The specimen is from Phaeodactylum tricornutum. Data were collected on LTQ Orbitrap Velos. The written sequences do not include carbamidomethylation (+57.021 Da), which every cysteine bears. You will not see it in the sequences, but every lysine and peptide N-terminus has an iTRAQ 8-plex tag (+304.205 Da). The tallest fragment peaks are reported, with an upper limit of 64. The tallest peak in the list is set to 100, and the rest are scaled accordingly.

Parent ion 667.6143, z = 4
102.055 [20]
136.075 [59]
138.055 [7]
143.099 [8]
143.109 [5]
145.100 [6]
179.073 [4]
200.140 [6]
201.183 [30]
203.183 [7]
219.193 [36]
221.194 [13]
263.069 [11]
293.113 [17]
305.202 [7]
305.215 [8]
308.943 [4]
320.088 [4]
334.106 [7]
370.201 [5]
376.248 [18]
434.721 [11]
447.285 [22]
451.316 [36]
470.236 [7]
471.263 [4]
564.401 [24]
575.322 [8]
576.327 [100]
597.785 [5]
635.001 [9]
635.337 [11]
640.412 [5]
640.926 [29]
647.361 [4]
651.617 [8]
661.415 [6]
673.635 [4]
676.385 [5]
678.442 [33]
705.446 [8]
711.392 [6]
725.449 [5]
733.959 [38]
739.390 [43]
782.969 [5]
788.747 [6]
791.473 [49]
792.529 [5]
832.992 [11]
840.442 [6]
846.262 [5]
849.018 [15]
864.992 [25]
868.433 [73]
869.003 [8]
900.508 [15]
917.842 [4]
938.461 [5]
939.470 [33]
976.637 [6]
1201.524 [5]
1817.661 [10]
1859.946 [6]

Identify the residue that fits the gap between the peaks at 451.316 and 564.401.
Difference 113.085, in line with leucine or isoleucine (L/I) (residue mass 113.084).

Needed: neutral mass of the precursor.
It comes to 2666.428 Da, via (m/z − 1.00728) × 4.

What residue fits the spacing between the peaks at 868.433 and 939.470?
The peaks are 71.037 apart, matching alanine (A) with residue mass 71.037.

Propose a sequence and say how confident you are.
1. AAEYEAM(+15.99)DGEGKINLK (99%)

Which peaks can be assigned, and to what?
{"y(1)": 451.316, "y(2)": 564.401, "y(3)": 678.442, "y(6)^2+": 640.926, "y(7)^2+": 705.446, "y(8)^2+": 733.959, "y(9)^2+": 791.473, "y(10)^2+": 864.992, "y(11)^2+": 900.508, "b(1)": 376.248, "b(2)": 447.285, "b(3)": 576.327, "b(4)": 739.390, "b(5)": 868.433, "b(6)": 939.470, "b(8)": 1201.524, "y(3)-NH3": 661.415, "y(8)-NH3^2+": 725.449, "y(10)-CH4SO^2+": 832.992, "a(4)": 711.392, "a(5)": 840.442, "prec-CH4SO^4+": 651.617, "int. M(+15.99)D": 263.069, "int. EY": 293.113, "int. M(+15.99)DG": 320.088, "int. AM(+15.99)D": 334.106, "int. GEGK": 676.385, "imm. E": 102.055, "imm. Y": 136.075, "tag ion": 305.215}

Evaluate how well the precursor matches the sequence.
Referenced to the computed m/z of 667.6161, the error is -2.7 ppm.